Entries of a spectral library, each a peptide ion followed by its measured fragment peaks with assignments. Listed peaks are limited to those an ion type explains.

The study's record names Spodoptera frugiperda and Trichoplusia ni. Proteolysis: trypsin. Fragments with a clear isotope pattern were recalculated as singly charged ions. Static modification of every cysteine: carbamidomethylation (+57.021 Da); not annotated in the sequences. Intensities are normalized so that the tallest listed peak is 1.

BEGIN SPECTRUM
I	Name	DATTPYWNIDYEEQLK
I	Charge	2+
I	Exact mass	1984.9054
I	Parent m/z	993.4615
m/z	I	Ion
129.102	0.220	y1-H2O
130.086	0.164	y1-NH3
136.076	0.345	imm. Y
147.113	0.222	y1
159.077	0.322	a2
159.092	0.205	imm. W
187.071	0.434	b2
228.135	0.088	int NI
233.129	0.739	int PY-CO
258.109	0.164	int EQ
260.197	0.141	y2
261.125	0.731	int PY
270.108	1.000	b3-H2O
288.119	0.271	b3
301.131	0.084	int WN
343.160	0.195	int NID
370.245	0.101	y3-H2O
371.156	0.653	b4-H2O
371.225	0.097	y3-NH3
388.255	0.118	y3
447.203	0.214	int PYW
517.298	0.265	y4
561.243	0.308	int PYWN
646.339	0.243	y5
674.328	0.127	int PYWNI
789.354	0.192	int PYWNID
809.405	0.427	y6
924.430	0.579	y7
1037.515	0.271	y8
1134.536	0.084	y9-NH3
1151.558	0.553	y9
1337.635	0.533	y10
1500.702	0.190	y11
1597.757	0.251	y12
1598.750	0.286	y12 iso1
END SPECTRUM
Certainty: 99%

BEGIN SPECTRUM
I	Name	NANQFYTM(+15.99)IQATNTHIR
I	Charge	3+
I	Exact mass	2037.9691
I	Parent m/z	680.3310
m/z	I	Ion
110.072	0.443	imm. H
120.081	0.573	imm. F
136.076	0.469	imm. Y
158.093	0.664	a2
169.061	0.123	b2-NH3
175.119	0.421	y1
186.088	0.527	b2
242.151	0.070	int IQ
243.110	0.308	int NQ
249.091	0.198	int TM(+15.99)
283.104	0.119	b3-NH3
288.203	0.198	y2
300.130	0.141	b3
390.176	0.143	int NQF
425.263	0.151	y3
428.189	0.097	b4
526.310	0.162	y4
640.354	0.217	y5
741.402	0.518	y6
812.438	1.000	y7
923.475	0.272	y8-NH3
940.496	0.820	y8
1053.585	0.432	y9
1136.615	0.153	y10-CH4SO
1200.621	0.117	y10
1237.666	0.166	y11-CH4SO
1301.666	0.157	y11
1400.732	0.087	y12-CH4SO
1464.730	0.080	y12
END SPECTRUM
Certainty: 99%

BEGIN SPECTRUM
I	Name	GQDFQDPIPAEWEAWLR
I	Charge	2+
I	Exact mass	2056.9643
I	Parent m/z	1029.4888
m/z	I	Ion
120.081	0.390	imm. F
159.092	0.026	imm. W
169.061	0.065	b2-NH3
169.097	0.028	int PA
175.119	0.147	y1
183.149	0.073	int PI-CO
186.087	0.168	b2
211.144	0.039	int PI
244.092	0.137	int QD
276.133	0.056	int FQ
284.087	0.120	b3-NH3
288.203	0.052	y2
298.139	0.032	int PAE
301.114	0.349	b3
326.171	0.039	int DPI
391.161	0.117	int QDF
420.187	0.078	a4
431.157	0.027	b4-NH3
448.184	0.065	b4
454.228	0.027	int QDPI
474.285	0.041	y3
506.188	0.055	int DFQD
545.321	0.116	y4
579.290	0.033	y9++
674.358	0.026	y5
684.298	0.028	int PAEWEA
860.443	0.143	y6
989.483	0.059	y7
1060.515	0.046	y8
1157.573	0.990	y9
1270.661	0.048	y10
1367.711	1.000	y11
1482.737	0.178	y12
END SPECTRUM
Certainty: 99%

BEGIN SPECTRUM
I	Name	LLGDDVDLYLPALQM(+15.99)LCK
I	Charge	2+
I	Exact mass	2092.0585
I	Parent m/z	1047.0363
m/z	I	Ion
129.102	0.057	y1-H2O
136.076	0.144	imm. Y
147.113	0.058	y1
199.180	0.397	a2
227.175	0.235	b2
282.181	0.046	int LPA
286.140	0.091	int LGD
288.083	0.165	int GDD
307.145	0.168	y2
328.188	0.046	int VDL
330.130	0.124	int DDV
387.152	0.101	int GDDV
392.181	0.104	int DLY
399.226	0.102	b4
401.167	0.148	int LGDD
410.239	0.120	int PALQ
496.238	0.056	b5-H2O
503.267	0.195	y4-CH4SO
514.249	0.099	b5
567.263	0.144	y4
595.307	0.047	b6-H2O
613.317	0.041	b6
678.301	0.039	y5-NH3
695.323	0.041	y5
728.343	0.103	b7
744.405	0.047	y6-CH4SO
808.399	0.058	y6
912.496	0.999	y8-CH4SO
976.493	1.000	y8
1025.576	0.232	y9-CH4SO
1089.580	0.196	y9
1252.646	0.094	y10
1480.770	0.044	y12
END SPECTRUM
Certainty: 99%